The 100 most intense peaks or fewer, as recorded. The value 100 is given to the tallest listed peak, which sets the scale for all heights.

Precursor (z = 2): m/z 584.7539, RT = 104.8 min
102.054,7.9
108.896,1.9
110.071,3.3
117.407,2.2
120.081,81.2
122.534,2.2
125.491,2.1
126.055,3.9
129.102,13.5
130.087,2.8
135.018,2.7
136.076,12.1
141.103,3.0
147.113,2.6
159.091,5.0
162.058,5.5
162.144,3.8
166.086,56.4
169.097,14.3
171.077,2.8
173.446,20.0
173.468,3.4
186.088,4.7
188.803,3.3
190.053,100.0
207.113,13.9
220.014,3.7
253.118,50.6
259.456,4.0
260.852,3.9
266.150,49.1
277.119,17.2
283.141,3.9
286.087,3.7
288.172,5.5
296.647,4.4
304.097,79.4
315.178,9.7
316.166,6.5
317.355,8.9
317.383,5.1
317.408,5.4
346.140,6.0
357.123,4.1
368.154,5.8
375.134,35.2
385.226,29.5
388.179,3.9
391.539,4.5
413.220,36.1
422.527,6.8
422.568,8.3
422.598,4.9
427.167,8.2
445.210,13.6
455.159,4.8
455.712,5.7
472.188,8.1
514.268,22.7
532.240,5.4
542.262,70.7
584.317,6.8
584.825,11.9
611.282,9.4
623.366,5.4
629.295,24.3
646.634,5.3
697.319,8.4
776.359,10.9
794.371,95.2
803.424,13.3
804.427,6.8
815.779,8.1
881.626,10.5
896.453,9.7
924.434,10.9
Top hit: (+42.01)-M(+15.99)NAPPAFESF
How sure: 99%
Competing matches: none in contention
Explained intensity: 69%
Bonds covered: 6 of 9
Measured neutral mass: 1167.493 Da
Assignments:
* 166.086 = y1
* 253.118 = y2
* 697.319 = y6
* 794.371 = y7
* 190.053 = b1
* 304.097 = b2
* 375.134 = b3
* 472.188 = b4
* 776.359 = y7-H2O
* 286.087 = b2-H2O
* 357.123 = b3-H2O
* 455.159 = b4-NH3
* 162.058 = a1
* 141.103 = int(AP-CO)
* 169.097 = int(AP)
* 186.088 = int(NA)
* 266.150 = int(APP)
* 277.119 = int(FE)
* 283.141 = int(NAP)
* 316.166 = int(PAF)
* 413.220 = int(PPAF)
* 445.210 = int(PAFE)
* 532.240 = int(PAFES)
* 542.262 = int(PPAFE)
* 629.295 = int(PPAFES)
* 102.054 = Imm-E
* 120.081 = Imm-F

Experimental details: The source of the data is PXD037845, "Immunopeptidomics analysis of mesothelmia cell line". Source species: Homo sapiens. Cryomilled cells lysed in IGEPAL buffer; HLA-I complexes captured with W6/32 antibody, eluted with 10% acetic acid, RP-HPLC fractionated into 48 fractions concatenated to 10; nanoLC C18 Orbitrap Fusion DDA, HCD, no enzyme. Protease digestion: not performed. Which instrument? Orbitrap Fusion.